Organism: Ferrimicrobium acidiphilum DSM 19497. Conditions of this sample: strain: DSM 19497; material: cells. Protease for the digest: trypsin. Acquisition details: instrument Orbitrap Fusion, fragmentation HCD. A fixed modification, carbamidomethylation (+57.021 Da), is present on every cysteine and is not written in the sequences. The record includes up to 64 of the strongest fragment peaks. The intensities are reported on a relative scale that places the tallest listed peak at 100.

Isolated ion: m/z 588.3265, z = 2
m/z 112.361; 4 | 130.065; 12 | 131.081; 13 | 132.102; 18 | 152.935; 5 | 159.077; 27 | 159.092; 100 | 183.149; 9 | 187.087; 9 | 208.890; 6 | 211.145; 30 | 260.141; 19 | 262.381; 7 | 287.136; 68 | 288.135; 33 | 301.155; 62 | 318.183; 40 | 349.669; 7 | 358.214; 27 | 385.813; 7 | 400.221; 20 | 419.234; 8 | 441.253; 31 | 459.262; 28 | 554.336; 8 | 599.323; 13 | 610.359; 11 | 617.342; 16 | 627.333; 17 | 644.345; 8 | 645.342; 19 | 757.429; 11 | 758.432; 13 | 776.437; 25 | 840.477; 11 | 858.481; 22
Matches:
1. SAQLPLFTWL 0.99
Modifications: none; Chemical formula: C58H86N12O14; Theoretical neutral mass: 1174.6386 Da; Explained intensity: 71%; Backbone bonds with an ion: 7 of 9; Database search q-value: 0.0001; Protein match: NADH-quinone oxidoreductase subunit L (nuoL, A0A0D8FYQ5); Protein positions: 229-238; Residues whose order the peaks leave open: S1-A2, P5-L6
Peak identities:
ion	m/z
a_2	131.081
y_1	132.102
b_2	159.077
Imm-W	159.092
internal LP-CO	183.149
internal LP	211.145
internal TW-CO	260.141
b_3	287.136
internal TW	288.135
y_2	318.183
internal PLF	358.214
b_4	400.221
y_3	419.234
internal PLFT	459.262
b_6	610.359
internal PLFTW	645.342
b_7	757.429
y_6-H2O	758.432
y_6	776.437
b_8	858.481